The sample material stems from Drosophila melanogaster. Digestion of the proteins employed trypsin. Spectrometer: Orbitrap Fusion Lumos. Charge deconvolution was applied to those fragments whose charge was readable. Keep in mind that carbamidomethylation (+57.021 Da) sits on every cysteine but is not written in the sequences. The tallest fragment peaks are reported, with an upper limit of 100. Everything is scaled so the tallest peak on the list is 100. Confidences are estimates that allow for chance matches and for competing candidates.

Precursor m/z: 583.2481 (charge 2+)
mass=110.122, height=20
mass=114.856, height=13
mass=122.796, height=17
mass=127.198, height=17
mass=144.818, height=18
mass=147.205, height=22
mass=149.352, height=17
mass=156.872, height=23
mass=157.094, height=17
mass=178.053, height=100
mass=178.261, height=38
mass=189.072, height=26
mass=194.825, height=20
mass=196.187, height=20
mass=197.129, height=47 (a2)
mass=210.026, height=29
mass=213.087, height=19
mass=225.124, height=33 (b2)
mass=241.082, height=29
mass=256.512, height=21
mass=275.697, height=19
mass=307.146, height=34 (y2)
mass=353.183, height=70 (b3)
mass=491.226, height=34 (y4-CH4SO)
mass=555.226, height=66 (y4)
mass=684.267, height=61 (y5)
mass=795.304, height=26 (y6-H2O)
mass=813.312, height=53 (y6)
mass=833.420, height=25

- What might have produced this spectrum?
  {"[Gln->pyro-Glu]-QLQEETM[Oxidation]CK": 0.99}

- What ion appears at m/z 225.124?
  Ion: b2. m/z: 225.124. Corresponds to the first 2 residues (QL), charge 1+.

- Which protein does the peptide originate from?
  QKR58E-1 (qkr58E-1, O44435), residues 143 to 151.

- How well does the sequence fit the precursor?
  With a calculated m/z of 583.2468, the error comes to +2.2 ppm.

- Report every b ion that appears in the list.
  b2 and b3.